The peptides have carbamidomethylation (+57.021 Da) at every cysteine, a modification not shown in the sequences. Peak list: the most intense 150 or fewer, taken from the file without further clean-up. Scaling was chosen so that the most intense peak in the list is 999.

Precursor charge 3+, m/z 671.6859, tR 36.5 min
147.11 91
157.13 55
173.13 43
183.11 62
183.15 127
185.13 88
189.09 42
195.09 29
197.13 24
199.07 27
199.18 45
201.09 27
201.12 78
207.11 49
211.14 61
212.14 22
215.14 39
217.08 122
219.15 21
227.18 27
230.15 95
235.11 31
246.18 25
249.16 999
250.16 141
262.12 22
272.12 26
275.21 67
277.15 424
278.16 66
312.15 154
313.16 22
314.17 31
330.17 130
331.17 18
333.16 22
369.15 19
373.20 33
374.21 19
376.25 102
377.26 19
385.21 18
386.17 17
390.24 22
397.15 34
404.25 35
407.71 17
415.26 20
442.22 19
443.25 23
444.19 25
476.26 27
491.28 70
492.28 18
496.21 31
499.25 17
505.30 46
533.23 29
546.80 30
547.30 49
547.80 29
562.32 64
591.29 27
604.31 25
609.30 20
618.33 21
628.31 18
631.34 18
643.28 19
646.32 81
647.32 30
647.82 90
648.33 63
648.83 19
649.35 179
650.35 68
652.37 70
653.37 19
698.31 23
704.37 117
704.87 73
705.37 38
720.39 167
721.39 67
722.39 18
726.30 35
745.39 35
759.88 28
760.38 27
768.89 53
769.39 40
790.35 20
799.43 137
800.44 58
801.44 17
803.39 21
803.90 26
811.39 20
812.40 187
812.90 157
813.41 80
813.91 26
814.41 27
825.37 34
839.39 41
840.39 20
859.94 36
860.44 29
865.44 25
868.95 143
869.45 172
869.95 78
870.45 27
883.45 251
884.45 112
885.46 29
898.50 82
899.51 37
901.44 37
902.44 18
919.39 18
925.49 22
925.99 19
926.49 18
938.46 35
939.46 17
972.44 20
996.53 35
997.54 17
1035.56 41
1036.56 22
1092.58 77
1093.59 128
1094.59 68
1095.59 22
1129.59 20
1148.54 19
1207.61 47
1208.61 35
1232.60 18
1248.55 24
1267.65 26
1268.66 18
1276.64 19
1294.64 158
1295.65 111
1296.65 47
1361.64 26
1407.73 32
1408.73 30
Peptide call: YLLSEISDGHVFFETKK
Est. probability: 99%
PTMs: none | Formula: C94H141N21O28 | Theoretical neutral mass: 2012.0255 Da | Intensity explained: 64% | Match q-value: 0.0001 | Measured neutral mass: 2012.036 Da
Fragment assignments: 249.16 = a2, 277.15 = b2, 812.40 = y14^2, 869.45 = y15^2 13C, 1294.64 = y11, 812.90 = y14^2 13C, 312.15 = internal LSE-18, 868.95 = y15^2, 250.16 = a2 13C, 799.43 = y6, 330.17 = internal LSE, 217.08 = internal SE, 704.37 = y12^2, 1295.65 = y11 13C, 376.25 = y3, 230.15 = internal TK, 147.11 = y1, 647.82 = y11^2, 898.50 = y7, 813.41 = y14^2 13C2, 869.95 = y15^2 13C2, 201.12 = internal LS, 1092.58 = y9, 704.87 = y12^2 13C, 652.37 = y5, 275.21 = y2, 278.16 = b2 13C, 648.33 = y11^2 13C, 183.11 = internal LS-18, 800.44 = y6 13C, 768.89 = y13^2, 1296.65 = y11 13C2, 1207.61 = y10, 505.30 = y4, 199.18 = internal LL-28, 173.13 = internal LS-28, 189.09 = internal SE-28, 1035.56 = y8, 769.39 = y13^2 13C, 705.37 = y12^2 13C2, 899.51 = y7 13C, 859.94 = y15-18^2, 1208.61 = y10 13C, 397.15 = internal SDGH, 1407.73 = y12, 546.80 = y9^2, 1408.73 = y12 13C, 860.44 = y15-18^2 13C, 195.09 = internal GH, 759.88 = y13-18^2, 870.45 = y15^2 13C3, 199.07 = internal SE-18, 227.18 = internal LL, 760.38 = y13-18^2 13C, 813.91 = y14^2 13C3, 604.31 = y10^2, 443.25 = internal LLSE, 390.24 = b3, 925.49 = y16^2, 1036.56 = y8 13C, 313.16 = internal LSE-18 13C, 212.14 = internal TK-18, 803.39 = y14-18^2, 925.99 = y16^2 13C, 377.26 = y3 13C, 648.83 = y11^2 13C2, 653.37 = y5 13C, 1276.64 = y11-18, 331.17 = internal LSE 13C, 926.49 = y16^2 13C2, 801.44 = y6 13C2

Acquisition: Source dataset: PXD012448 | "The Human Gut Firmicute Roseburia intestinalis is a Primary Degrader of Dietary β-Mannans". The sample material stems from Roseburia intestinalis L1-82. Cleavage enzyme: trypsin. Recorded with HCD fragmentation (instrument: Q Exactive).